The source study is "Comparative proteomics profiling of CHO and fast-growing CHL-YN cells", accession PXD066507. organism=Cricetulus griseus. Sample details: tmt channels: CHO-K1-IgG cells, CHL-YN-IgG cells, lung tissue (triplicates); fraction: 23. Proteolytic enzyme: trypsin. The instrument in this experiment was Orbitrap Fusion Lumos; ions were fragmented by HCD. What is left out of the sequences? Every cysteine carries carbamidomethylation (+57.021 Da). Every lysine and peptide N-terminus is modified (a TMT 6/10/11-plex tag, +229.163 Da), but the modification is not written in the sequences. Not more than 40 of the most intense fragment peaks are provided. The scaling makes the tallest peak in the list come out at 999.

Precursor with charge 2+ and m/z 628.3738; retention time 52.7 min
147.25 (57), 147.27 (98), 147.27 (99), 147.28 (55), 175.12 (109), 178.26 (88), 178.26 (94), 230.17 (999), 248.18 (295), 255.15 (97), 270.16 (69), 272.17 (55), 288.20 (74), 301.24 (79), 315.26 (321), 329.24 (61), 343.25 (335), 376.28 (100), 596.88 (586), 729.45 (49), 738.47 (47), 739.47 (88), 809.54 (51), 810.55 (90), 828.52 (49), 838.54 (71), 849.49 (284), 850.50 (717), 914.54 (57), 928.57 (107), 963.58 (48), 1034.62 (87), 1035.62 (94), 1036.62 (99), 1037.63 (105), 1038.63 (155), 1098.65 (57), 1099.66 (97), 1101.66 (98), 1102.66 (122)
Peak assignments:
- y1 +R, 175.12
- y2 +P, 272.17
- b1 +L, 343.25
- b6, 738.47
- y2-NH3, 255.15
- y9-CH4SO, 849.49
- a1, 315.26
- tag ion, 230.17
Sequence: LPLAGGVM(ox)PR [probable, 90%]
Modifications: oxidation on M8 | Theoretical neutral mass: 1254.7321 Da | Mass error: +0.7 ppm | Backbone bonds with an ion: 4 of 9 | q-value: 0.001 | Protein match: Galectin (Lgals3, A0A8C2MX39) | Taxon: Cricetulus griseus | Residues whose order the peaks leave open: P2-G6, V7-M8